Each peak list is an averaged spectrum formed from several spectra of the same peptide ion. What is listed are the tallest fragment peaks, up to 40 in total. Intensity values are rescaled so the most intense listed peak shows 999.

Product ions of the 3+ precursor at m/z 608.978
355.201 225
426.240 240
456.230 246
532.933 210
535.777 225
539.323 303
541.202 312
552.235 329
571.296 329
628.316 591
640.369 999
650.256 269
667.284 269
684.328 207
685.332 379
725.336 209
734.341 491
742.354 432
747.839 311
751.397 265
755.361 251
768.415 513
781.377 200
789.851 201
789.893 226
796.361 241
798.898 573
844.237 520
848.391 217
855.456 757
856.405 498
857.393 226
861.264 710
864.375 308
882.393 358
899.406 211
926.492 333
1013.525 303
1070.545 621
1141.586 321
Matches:
* IDLNNNAGSASQTLAAHK - high, 99%
PTMs: none; Elemental formula: C75H125N25O28; Intensity explained: 69%; Cleavages seen: 15 of 17; Order not fixed by the main ion series: A16-K18
Marked peaks:
y3 355.201
y4 426.240
b4 456.230
y16³⁺ 532.933
y11²⁺ 535.777
y5 539.323
y12²⁺ 571.296
y13²⁺ 628.316
y6 640.369
b6-NH3 667.284
b6 684.328
y14²⁺ 685.332
y15²⁺ 742.354
y7-NH3 751.397
b7 755.361
y7 768.415
y16-H2O²⁺ 789.893
y16²⁺ 798.898
y8 855.456
y17²⁺ 856.405
b9-NH3 882.393
b9 899.406
y9 926.492
y10 1013.525
y11 1070.545
y12 1141.586

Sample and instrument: Derived from Zea mays. Frag. method: CID.